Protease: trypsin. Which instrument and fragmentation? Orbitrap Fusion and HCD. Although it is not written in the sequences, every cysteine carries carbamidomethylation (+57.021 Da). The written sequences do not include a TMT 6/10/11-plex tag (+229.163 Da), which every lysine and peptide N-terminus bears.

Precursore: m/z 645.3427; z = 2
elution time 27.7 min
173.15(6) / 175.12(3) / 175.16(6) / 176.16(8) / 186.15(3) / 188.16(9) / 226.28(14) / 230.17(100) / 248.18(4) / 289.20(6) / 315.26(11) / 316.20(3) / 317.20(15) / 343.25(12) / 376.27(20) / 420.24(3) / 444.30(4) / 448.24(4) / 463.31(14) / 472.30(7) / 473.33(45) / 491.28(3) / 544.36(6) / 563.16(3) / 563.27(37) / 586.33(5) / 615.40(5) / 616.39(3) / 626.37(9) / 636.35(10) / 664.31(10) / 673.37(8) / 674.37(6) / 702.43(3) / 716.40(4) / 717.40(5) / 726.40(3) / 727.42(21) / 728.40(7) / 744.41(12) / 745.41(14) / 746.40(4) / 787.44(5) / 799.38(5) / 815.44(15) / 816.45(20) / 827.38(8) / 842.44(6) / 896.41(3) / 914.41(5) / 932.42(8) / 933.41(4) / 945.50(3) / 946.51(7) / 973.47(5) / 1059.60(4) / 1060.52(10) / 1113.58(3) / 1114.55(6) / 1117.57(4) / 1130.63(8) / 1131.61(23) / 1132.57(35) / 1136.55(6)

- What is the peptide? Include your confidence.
  SMDTYSK [very strong, 99%]

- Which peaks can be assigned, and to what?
  y1 (376.27), y2 (463.31), y3 (626.37), y4 (727.42), y5 (842.44), y6 (973.47), b1 (317.20), b2 (448.24), b3 (563.27), b4 (664.31), b5 (827.38), b6 (914.41), b6-H2O (896.41), a1 (289.20), a2 (420.24), a5 (799.38), prec-H2O 2+ (636.35), cleaved tag (230.17)

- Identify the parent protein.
  Guided entry of tail-anchored proteins factor CAMLG (CAMLG, P49069), residues 260 to 266.